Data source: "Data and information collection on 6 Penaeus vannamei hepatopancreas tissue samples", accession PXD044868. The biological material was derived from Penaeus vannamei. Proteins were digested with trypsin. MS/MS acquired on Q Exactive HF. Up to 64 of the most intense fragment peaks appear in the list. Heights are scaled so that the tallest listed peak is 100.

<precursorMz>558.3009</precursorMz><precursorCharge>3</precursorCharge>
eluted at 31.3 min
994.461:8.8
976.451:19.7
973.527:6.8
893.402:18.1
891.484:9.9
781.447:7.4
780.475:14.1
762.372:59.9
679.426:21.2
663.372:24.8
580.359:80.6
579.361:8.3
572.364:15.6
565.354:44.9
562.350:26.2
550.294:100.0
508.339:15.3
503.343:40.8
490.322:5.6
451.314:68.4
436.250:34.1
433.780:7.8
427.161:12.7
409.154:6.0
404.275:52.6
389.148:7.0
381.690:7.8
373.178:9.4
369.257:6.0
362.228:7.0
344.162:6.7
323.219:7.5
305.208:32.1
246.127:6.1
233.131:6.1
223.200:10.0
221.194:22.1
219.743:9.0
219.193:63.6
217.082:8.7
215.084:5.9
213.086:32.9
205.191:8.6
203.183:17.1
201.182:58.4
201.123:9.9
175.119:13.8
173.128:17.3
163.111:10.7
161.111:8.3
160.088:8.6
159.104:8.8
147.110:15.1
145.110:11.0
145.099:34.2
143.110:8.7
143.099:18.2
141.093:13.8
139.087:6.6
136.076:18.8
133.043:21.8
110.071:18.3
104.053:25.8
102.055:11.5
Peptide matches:
1) (itraq8)-MNPDMTVEK(itraq8) [near certain]
Theoretical neutral mass: 1671.8785 Da | Protein: Putative 4.1 G protein (C7M84_020621, A0A3R7QAA8) | Position in protein: 913-921 | Protein's organism: Penaeus vannamei
Explained peaks: 102.055 -> imm. E | 104.053 -> imm. M | 436.250 -> b1 | 451.314 -> y1 | 550.294 -> b2 | 562.350 -> y2-H2O | 580.359 -> y2 | 679.426 -> y3 | 762.372 -> b4 | 780.475 -> y4 | 976.451 -> b6-H2O | 994.461 -> b6